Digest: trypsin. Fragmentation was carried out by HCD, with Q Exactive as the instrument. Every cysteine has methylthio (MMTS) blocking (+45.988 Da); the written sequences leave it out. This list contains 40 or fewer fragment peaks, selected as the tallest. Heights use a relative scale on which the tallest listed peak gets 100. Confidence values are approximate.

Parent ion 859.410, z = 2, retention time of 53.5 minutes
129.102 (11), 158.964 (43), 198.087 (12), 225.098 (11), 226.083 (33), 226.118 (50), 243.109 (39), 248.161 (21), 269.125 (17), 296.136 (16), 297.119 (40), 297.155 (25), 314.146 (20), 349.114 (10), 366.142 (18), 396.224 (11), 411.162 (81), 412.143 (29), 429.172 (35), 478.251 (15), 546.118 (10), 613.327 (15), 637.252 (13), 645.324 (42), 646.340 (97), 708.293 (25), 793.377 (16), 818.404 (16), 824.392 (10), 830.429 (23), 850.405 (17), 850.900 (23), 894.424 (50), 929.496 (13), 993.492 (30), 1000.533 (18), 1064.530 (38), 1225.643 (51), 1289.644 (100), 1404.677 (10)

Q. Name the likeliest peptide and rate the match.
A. QNADPQAVTM(+15.99)PATETK (99%)

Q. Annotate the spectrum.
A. 129.102 = y1-H2O, 225.098 = b2-H2O, 226.083 = b2-NH3, 226.118 = internal PQ, 243.109 = b2, 248.161 = y2, 296.136 = b3-H2O, 297.119 = b3-NH3, 297.155 = internal PQA, 314.146 = b3, 396.224 = internal PQAV, 411.162 = b4-H2O, 412.143 = b4-NH3, 429.172 = b4, 478.251 = y4, 613.327 = y12-CH4SO 2+, 637.252 = b6-NH3, 645.324 = y12 2+, 646.340 = y6, 708.293 = b7-NH3, 793.377 = y7, 824.392 = b8, 830.429 = y8-CH4SO, 850.405 = prec-H2O 2+, 850.900 = prec-NH3 2+, 894.424 = y8, 929.496 = y9-CH4SO, 993.492 = y9, 1000.533 = y10-CH4SO, 1064.530 = y10, 1225.643 = y12-CH4SO, 1289.644 = y12, 1404.677 = y13

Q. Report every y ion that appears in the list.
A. y2, y4, y6, y7, y8, y9, y10, y12 and y13.

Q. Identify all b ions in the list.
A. b2, b3, b4 and b8.